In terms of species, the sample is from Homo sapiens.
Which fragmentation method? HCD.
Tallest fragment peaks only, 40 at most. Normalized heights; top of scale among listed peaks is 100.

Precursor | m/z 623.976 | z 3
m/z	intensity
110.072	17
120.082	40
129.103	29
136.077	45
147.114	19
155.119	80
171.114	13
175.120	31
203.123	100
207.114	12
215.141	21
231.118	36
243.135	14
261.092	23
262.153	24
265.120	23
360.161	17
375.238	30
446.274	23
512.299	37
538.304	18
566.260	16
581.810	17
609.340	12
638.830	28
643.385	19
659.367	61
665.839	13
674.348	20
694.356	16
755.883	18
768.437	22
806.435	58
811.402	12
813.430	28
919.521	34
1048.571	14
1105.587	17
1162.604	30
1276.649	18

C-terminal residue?
The residue is arginine (R).

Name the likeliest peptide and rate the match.
VMEYANGGELFFHLSR, high, 99%

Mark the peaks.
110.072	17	immonium H
120.082	40	immonium F
129.103	29	unknown
136.077	45	immonium Y
147.114	19	unknown
155.119	80	unknown
171.114	13	unknown
175.120	31	y1+
203.123	100	a2+
207.114	12	unknown
215.141	21	int EL-CO
231.118	36	b2+
243.135	14	int EL
261.092	23	int ME
262.153	24	y2+
265.120	23	unknown
360.161	17	b3+
375.238	30	y3+
446.274	23	unknown
512.299	37	y4+
538.304	18	unknown
566.260	16	unknown
581.810	17	y10++
609.340	12	unknown
638.830	28	y11++
643.385	19	unknown
659.367	61	y5+
665.839	13	y12-NH3++
674.348	20	y12++
694.356	16	unknown
755.883	18	y13++
768.437	22	unknown
806.435	58	y6+
811.402	12	y14-H2O++
813.430	28	unknown
919.521	34	y7+
1048.571	14	y8+
1105.587	17	y9+
1162.604	30	y10+
1276.649	18	y11+

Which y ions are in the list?
y1, y2, y3, y4, y5, y6, y7, y8, y9, y10, y11, y12 and y13.